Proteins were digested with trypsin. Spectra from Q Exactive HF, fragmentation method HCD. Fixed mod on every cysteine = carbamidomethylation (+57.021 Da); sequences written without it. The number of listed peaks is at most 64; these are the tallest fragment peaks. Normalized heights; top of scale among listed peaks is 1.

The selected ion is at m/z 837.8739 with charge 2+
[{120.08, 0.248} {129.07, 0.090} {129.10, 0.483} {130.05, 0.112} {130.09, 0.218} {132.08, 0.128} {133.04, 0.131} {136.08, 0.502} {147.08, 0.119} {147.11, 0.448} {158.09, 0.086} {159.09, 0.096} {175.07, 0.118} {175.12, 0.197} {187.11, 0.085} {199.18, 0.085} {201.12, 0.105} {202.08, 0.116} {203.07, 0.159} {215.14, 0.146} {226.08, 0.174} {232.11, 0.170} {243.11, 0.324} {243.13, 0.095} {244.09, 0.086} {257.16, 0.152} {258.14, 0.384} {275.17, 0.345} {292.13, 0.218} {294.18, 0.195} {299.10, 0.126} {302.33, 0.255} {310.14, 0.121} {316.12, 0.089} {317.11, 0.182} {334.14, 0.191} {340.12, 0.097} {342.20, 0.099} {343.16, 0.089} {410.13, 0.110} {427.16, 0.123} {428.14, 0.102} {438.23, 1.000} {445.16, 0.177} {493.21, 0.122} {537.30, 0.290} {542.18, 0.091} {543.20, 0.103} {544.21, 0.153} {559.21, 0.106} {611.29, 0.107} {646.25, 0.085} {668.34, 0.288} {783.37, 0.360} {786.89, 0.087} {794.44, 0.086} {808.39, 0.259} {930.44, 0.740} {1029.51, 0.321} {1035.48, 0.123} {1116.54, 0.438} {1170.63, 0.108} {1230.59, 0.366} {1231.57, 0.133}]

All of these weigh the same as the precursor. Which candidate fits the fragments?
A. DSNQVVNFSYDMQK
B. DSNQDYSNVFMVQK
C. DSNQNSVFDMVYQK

Answer: C (DSNQNSVFDMVYQK).

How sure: 99%
Fragment matches: y(1) 147.11; y(2) 275.17; y(3) 438.23; y(4) 537.30; y(5) 668.34; y(6) 783.37; y(7) 930.44; y(8) 1029.51; y(9) 1116.54; y(10) 1230.59; b(2) 203.07; b(3) 317.11; b(4) 445.16; b(5) 559.21; b(6) 646.25; y(1)-H2O 129.10; y(1)-NH3 130.09; y(2)-H2O 257.16; y(2)-NH3 258.14; b(3)-H2O 299.10; b(4)-H2O 427.16; b(4)-NH3 428.14; b(5)-NH3 542.18; a(2) 175.07; int. SV 187.11; int. SN 202.08; int. NQ 243.11; int. YQ 292.13; int. VFDM 493.21; Imm-F 120.08; Imm-Y 136.08